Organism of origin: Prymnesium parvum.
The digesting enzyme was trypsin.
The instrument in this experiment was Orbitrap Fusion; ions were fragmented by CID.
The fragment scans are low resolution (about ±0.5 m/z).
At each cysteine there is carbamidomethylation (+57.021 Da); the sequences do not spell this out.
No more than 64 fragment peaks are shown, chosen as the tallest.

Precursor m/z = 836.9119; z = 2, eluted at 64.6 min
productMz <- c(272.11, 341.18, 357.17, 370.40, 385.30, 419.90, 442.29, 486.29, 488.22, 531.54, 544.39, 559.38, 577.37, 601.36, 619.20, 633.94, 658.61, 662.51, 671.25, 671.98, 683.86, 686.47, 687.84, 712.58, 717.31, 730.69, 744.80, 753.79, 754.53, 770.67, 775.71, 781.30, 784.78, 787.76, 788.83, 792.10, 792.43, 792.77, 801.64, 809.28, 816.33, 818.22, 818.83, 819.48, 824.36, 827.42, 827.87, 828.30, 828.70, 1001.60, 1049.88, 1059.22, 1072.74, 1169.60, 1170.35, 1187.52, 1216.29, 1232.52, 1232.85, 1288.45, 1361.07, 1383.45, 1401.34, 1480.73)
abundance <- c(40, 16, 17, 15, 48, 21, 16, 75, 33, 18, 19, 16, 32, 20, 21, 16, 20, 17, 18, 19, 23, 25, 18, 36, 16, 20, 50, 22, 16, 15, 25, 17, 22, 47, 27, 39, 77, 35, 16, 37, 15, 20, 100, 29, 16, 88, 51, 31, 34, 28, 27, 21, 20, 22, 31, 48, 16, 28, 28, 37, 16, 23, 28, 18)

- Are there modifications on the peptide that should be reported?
  No, none to report.

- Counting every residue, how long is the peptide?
  16 amino acid residues.

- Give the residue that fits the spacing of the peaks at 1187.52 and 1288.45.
  The spacing comes out at 100.93. That corresponds to threonine (T), residue mass 101.05.

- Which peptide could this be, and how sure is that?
  LAQGACAGQCGITLPR (high)

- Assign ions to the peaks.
  y2 at 272.11, b4 at 370.40, y3 at 385.30, y4 at 486.29, b6 at 601.36, y14²⁺ at 744.80, y7 at 816.33, precursor-H2O²⁺ at 827.42, y9 at 1001.60, y10 at 1072.74, b12-H2O at 1169.60, b12 at 1187.52, y11 at 1232.52, b13 at 1288.45, b15-H2O at 1480.73

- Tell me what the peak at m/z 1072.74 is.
  The ion y10 accounts for m/z 1072.74: the last 10 residues (AGQCGITLPR), charge 1+.

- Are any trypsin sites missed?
  Zero.

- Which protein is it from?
  Uncharacterized protein (AB1Y20_005883, A0AB34J124), residues 129 to 144.